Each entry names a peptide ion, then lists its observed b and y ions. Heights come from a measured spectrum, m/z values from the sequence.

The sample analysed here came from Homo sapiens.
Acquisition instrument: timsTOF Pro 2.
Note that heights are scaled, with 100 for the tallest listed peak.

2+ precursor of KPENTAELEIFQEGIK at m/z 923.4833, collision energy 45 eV
446.261; 70 [y4] / 469.241; 78 [b4] / 574.320; 44 [y5] / 641.325; 42 [b6] / 721.388; 100 [y6] /
834.472; 25 [y7] / 883.452; 49 [b8] / 963.515; 87 [y8] / 1012.495; 29 [b9] / 1125.579; 46 [b10] /
1205.641; 6 [y10] / 1276.678; 36 [y11]

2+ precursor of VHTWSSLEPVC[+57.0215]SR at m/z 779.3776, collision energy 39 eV
338.182; 87 [b3] / 521.250; 98 [y4] / 618.303; 75 [y5] / 747.345; 100 [y6] / 860.429; 76 [y7] /
1034.494; 37 [y9] / 1220.573; 64 [y10] / 1321.620; 53 [y11]

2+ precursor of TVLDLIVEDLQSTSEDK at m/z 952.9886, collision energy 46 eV
429.234; 86 [b4] / 478.214; 92 [y4] / 542.318; 70 [b5] / 655.403; 54 [b6] / 754.471; 64 [b7] /
1022.464; 41 [y9] / 1151.506; 56 [y10] / 1250.575; 100 [y11] / 1363.659; 16 [y12] / 1476.743; 34 [y13]

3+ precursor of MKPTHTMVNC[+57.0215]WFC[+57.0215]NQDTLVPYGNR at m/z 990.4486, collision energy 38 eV
606.299; 86 [y5] / 696.350; 21 [b6] / 705.368; 56 [y6] / 718.833; 71 [y12++] / 818.452; 45 [y7] /
827.390; 51 [b7] / 904.380; 62 [b14++] / 919.500; 41 [y8] / 968.410; 51 [b15++] / 1034.526; 51 [y9] /
1071.978; 60 [y17++] / 1132.989; 40 [b18++] / 1162.585; 65 [y10] / 1182.523; 75 [b19++] / 1256.551; 100 [y20++] /
1276.628; 55 [y11] / 1312.581; 39 [b21++] / 1436.659; 39 [y12]

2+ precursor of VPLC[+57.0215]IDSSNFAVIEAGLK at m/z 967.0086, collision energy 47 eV
260.197; 73 [y2] / 317.218; 100 [y3] / 388.255; 64 [y4] / 470.243; 55 [b4] / 517.298; 98 [y5] /
630.382; 67 [y6] / 698.354; 72 [b6] / 729.451; 45 [y7] / 872.418; 73 [b8] / 947.556; 44 [y9] /
986.461; 45 [b9] / 1061.599; 58 [y10] / 1133.530; 47 [b10] / 1350.690; 70 [y13]

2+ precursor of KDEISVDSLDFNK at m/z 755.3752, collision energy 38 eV
373.172; 57 [b3] / 408.224; 80 [y3] / 486.256; 45 [b4] / 573.288; 28 [b5] / 672.356; 100 [b6] /
723.367; 62 [y6] / 787.383; 40 [b7] / 838.394; 54 [y7] / 937.463; 28 [y8] / 1024.495; 49 [y9] /
1137.579; 37 [y10] / 1249.595; 55 [b11] / 1381.648; 24 [y12]

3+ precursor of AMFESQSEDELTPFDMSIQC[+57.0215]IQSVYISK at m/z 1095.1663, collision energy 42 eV
479.196; 44 [b4] / 510.292; 100 [y4] / 609.361; 99 [y5] / 613.316; 58 [y10++] / 696.393; 54 [y6] /
713.374; 84 [y12++] / 778.894; 91 [y13++] / 781.319; 60 [b7] / 824.451; 56 [y7] / 937.535; 30 [y8] /
958.468; 27 [y16++] / 1097.566; 77 [y9] / 1225.625; 64 [y10]

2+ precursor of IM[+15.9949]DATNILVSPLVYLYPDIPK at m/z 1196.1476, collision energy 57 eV
261.127; 48 [b2] / 357.250; 64 [y3] / 447.191; 79 [b4] / 569.329; 100 [y5] / 775.365; 28 [b7] /
1317.745; 31 [y11]

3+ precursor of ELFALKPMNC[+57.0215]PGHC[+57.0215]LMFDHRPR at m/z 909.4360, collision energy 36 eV
390.202; 74 [b3] / 461.239; 100 [b4] / 565.332; 60 [y4] / 574.324; 47 [b5] / 799.471; 40 [b7] /
964.418; 20 [y15++] / 1012.945; 66 [y16++] / 1076.992; 84 [y17++] / 1081.488; 46 [b18++]